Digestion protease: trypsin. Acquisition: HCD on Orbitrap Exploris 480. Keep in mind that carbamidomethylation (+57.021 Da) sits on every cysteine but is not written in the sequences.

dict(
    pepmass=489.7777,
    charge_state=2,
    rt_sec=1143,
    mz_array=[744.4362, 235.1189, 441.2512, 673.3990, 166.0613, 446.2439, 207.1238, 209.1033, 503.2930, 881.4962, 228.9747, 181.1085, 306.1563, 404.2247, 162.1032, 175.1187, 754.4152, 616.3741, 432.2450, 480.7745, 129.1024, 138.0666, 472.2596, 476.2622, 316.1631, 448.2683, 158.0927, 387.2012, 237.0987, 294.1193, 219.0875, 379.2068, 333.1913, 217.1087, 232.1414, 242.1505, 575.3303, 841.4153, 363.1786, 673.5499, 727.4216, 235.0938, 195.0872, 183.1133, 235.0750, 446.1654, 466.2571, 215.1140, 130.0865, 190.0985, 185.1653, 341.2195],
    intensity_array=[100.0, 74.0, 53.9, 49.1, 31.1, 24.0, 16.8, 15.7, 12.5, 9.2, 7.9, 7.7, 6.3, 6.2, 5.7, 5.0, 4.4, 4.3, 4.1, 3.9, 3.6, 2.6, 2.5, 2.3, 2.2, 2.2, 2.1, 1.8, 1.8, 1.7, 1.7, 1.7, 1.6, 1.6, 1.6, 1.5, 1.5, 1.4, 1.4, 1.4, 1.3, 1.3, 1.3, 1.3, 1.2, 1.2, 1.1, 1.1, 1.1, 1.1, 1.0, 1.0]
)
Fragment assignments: 175.1187 = y1 +R, 232.1414 = y2 +G, 333.1913 = y3 +T, 404.2247 = y4 +A, 503.2930 = y5 +V, 616.3741 = y6 +L, 673.3990 = y7 +G, 744.4362 = y8 +A, 881.4962 = y9 +H, 441.2512 = y9²⁺, 235.1189 = b2 +PH, 306.1563 = b3 +A, 363.1786 = b4 +G, 476.2622 = b5 +L, 575.3303 = b6 +V, 158.0927 = y1-NH3, 215.1140 = y2-NH3, 316.1631 = y3-NH3, 387.2012 = y4-NH3, 432.2450 = y9-H2O²⁺, 217.1087 = b2-H2O, 207.1238 = a2, 448.2683 = a5, 480.7745 = precursor-H2O²⁺, 181.1085 = int(HA-CO), 209.1033 = int(HA), 242.1505 = int(AGL), 341.2195 = int(AGLV), 379.2068 = int(HAGL)
Candidates, best first:
#1 PHAGLVATGR, probability 99%
Matched intensity: 79% | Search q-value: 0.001 | Measured neutral mass: 977.541 Da